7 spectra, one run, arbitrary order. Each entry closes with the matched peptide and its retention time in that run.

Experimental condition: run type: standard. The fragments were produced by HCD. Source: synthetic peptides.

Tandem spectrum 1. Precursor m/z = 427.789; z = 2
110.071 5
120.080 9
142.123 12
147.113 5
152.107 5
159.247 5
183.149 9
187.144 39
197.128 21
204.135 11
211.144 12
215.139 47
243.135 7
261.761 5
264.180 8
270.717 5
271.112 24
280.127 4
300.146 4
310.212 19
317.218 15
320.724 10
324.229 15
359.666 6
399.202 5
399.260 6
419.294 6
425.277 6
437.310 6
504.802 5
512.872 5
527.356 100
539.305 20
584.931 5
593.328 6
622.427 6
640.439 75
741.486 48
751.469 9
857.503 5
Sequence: LTLPLIGK 0.99
Ions assigned: {"147.113": "y1", "183.149": "internal LP-CO", "187.144": "a2", "197.128": "b2-H2O", "204.135": "y2", "211.144": "internal LP", "215.139": "b2", "264.180": "y5²⁺", "310.212": "b3-H2O", "317.218": "y3", "320.724": "y6²⁺", "324.229": "internal LPL", "425.277": "b4", "437.310": "internal LPLI", "527.356": "y5", "640.439": "y6", "741.486": "y7"}
tR = 47.4 min

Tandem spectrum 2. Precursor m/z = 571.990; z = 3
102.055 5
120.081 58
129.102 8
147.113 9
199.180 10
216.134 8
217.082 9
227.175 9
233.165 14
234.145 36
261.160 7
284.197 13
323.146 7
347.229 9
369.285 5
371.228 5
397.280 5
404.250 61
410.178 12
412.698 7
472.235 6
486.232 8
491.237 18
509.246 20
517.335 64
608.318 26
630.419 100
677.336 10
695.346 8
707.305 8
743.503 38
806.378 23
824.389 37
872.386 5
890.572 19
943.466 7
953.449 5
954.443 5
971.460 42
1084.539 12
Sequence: ANHSVVSEFILLGLSK 0.99
Ions assigned: {"102.055": "E immonium", "120.081": "F immonium", "129.102": "y1-H2O", "147.113": "y1", "199.180": "internal IL-CO", "216.134": "y2-H2O", "217.082": "internal SE", "227.175": "internal IL", "233.165": "internal FI-CO", "234.145": "y2", "261.160": "internal FI", "284.197": "internal LLG", "323.146": "b3", "347.229": "y3", "371.228": "internal LGLS", "397.280": "internal ILLG", "404.250": "y4", "410.178": "b4", "412.698": "b8²⁺", "486.232": "b9²⁺", "491.237": "b5-H2O", "509.246": "b5", "517.335": "y5", "608.318": "b6", "630.419": "y6", "677.336": "b7-H2O", "695.346": "b7", "743.503": "y7", "806.378": "b8-H2O", "824.389": "b8", "890.572": "y8", "943.466": "a9", "953.449": "b9-H2O", "971.460": "b9", "1084.539": "b10"}
tR = 52.1 min

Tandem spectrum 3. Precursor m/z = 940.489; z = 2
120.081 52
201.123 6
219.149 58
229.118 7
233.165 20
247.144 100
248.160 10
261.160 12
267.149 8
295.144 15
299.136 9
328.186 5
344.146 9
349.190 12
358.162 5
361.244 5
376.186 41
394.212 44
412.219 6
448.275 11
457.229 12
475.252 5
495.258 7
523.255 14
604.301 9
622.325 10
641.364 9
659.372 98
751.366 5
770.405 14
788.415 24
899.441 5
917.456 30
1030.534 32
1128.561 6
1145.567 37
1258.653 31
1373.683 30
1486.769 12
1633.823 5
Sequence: VFFLDLDLEEPNSLTK 0.99
Ions assigned: {"120.081": "F immonium", "201.123": "internal SL", "219.149": "a2", "229.118": "internal LD", "233.165": "internal FL-CO", "247.144": "b2", "248.160": "y2", "261.160": "internal FL", "267.149": "internal FF-CO", "295.144": "internal FF", "299.136": "internal PNS", "344.146": "internal DLD", "358.162": "internal DLE", "361.244": "y3", "376.186": "internal FLD", "394.212": "b3", "412.219": "internal PNSL", "448.275": "y4", "457.229": "internal LDLD", "523.255": "internal FFLD", "622.325": "b5", "641.364": "y6-H2O", "659.372": "y6", "770.405": "y7-H2O", "788.415": "y7", "899.441": "y8-H2O", "917.456": "y8", "1030.534": "y9", "1145.567": "y10", "1258.653": "y11", "1373.683": "y12", "1486.769": "y13", "1633.823": "y14"}
tR = 56.9 min

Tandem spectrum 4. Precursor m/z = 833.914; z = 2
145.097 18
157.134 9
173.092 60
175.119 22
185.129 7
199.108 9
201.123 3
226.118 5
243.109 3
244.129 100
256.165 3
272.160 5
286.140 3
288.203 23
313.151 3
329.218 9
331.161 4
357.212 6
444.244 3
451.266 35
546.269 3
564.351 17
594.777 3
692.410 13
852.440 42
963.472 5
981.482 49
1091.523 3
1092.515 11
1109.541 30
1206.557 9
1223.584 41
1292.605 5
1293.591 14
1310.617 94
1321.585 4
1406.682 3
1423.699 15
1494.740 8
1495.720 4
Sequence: TAALSNQEC[+57.0215]QLYLR 0.99
Ions assigned: {"145.097": "a2", "157.134": "internal AL-CO", "173.092": "b2", "175.119": "y1", "185.129": "internal AL", "201.123": "internal LS", "226.118": "b3-H2O", "243.109": "internal NQ", "244.129": "b3", "256.165": "internal AAL", "272.160": "internal ALS", "288.203": "y2", "329.218": "a4", "357.212": "b4", "444.244": "b5", "451.266": "y3", "546.269": "y8-H2O²⁺", "564.351": "y4", "692.410": "y5", "852.440": "y6", "963.472": "y7-H2O", "981.482": "y7", "1091.523": "y8-H2O", "1092.515": "y8-NH3", "1109.541": "y8", "1206.557": "y9-NH3", "1223.584": "y9", "1292.605": "y10-H2O", "1293.591": "y10-NH3", "1310.617": "y10", "1406.682": "y11-NH3", "1423.699": "y11", "1494.740": "y12"}
tR = 34.5 min

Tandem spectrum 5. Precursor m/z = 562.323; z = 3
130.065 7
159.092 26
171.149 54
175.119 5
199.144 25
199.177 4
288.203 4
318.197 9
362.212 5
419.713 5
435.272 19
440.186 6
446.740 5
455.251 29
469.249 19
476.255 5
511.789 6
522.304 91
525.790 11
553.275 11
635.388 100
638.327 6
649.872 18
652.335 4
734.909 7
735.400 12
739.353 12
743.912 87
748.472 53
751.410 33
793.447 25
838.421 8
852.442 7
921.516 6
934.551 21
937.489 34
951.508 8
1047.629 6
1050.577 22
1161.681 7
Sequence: VVSTHNLWLLSFLR 0.99
Ions assigned: {"159.092": "W immonium", "171.149": "a2", "175.119": "y1", "199.144": "b2", "288.203": "y2", "318.197": "y5²⁺", "435.272": "y3", "440.186": "internal STHN", "469.249": "b8²⁺", "522.304": "y4", "525.790": "b9²⁺", "635.388": "y5", "638.327": "b6", "649.872": "y10²⁺", "734.909": "y12-H2O²⁺", "735.400": "y12-NH3²⁺", "743.912": "y12²⁺", "748.472": "y6", "751.410": "b7", "793.447": "y13²⁺", "934.551": "y7", "937.489": "b8", "1047.629": "y8", "1050.577": "b9", "1161.681": "y9"}
tR = 56.6 min

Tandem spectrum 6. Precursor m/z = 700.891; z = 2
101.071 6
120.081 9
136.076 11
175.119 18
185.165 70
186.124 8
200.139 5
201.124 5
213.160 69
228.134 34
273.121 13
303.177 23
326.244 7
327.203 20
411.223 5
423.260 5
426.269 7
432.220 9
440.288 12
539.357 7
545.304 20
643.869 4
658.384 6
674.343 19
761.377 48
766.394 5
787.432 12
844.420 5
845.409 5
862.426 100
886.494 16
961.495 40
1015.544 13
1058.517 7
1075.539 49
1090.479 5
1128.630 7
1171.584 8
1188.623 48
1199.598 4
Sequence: LVLNVTSELEQR 0.99
Ions assigned: {"101.071": "Q immonium", "175.119": "y1", "185.165": "a2", "200.139": "internal LN-CO", "201.124": "internal VT", "213.160": "b2", "228.134": "internal LN", "303.177": "y2", "326.244": "b3", "327.203": "internal VLN", "423.260": "b4-NH3", "426.269": "internal VLNV", "432.220": "y3", "440.288": "b4", "539.357": "b5", "545.304": "y4", "674.343": "y5", "761.377": "y6", "844.420": "y7-H2O", "862.426": "y7", "961.495": "y8", "1058.517": "y9-NH3", "1075.539": "y9", "1171.584": "y10-NH3", "1188.623": "y10"}
tR = 39.9 min

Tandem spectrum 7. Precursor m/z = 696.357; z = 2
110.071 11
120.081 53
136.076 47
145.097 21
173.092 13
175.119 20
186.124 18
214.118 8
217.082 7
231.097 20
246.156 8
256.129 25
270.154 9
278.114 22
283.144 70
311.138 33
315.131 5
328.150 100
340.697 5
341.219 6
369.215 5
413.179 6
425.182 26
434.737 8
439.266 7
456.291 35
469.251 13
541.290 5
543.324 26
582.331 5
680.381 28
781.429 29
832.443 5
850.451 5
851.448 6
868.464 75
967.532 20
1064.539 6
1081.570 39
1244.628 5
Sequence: FYNVSTHSPLAR 0.99
Ions assigned: {"110.071": "H immonium", "120.081": "F immonium", "136.076": "Y immonium", "175.119": "y1", "186.124": "internal NV-CO", "214.118": "internal NV", "246.156": "y2", "278.114": "internal YN", "283.144": "a2", "311.138": "b2", "340.697": "y6²⁺", "369.215": "internal SPLA", "413.179": "internal STHS", "425.182": "b3", "434.737": "y8²⁺", "439.266": "y4-NH3", "456.291": "y4", "541.290": "y10²⁺", "543.324": "y5", "680.381": "y6", "781.429": "y7", "850.451": "y8-H2O", "868.464": "y8", "967.532": "y9", "1064.539": "y10-NH3", "1081.570": "y10", "1244.628": "y11"}
tR = 30.1 min